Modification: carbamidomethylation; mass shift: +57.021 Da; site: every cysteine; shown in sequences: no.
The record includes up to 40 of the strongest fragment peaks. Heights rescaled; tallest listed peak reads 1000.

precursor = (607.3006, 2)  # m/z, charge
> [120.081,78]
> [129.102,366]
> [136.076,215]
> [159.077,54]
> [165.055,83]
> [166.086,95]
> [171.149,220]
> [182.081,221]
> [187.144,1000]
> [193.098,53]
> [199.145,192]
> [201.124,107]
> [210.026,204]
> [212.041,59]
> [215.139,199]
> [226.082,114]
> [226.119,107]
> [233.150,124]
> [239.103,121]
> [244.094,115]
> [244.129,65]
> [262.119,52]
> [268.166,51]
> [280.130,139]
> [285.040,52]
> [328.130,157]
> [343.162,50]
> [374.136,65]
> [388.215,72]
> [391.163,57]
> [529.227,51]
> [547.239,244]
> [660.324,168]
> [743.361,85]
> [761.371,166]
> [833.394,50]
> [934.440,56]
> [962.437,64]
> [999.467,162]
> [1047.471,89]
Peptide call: TISTDKDITGY 90%
Mods: none
Calculated mass: 1212.5874 Da
Precursor mass error: -0.6 ppm
Bonds covered: 4 of 10
Specificity: one end was not made by the enzyme
Order taken from the database: T1-I2, S3-D7, I8-T9
Fragment assignments:
136.08,imm(Y)
182.08,y1
187.14,a2
215.14,b2
239.10,y2
743.36,b7-18
761.37,b7
999.47,y9

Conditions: Taxon: Caenorhabditis elegans. Recorded for this sample: strain: syp-4::ha(ie29); gfp::cosa-1(meIs8); genotype: HA-tagged SYP-4, GFP-tagged COSA-1; material: meiotic nuclei from germline; time: young adult (48 hours after L1); medium: peptone-enriched nematode growth medium with E. coli OP50; treatment: bait: anti-HA antibody (SYP-4::HA); extract: anti-HA immunoprecipitation, in-gel digestion. Cleavage enzyme: chymotrypsin.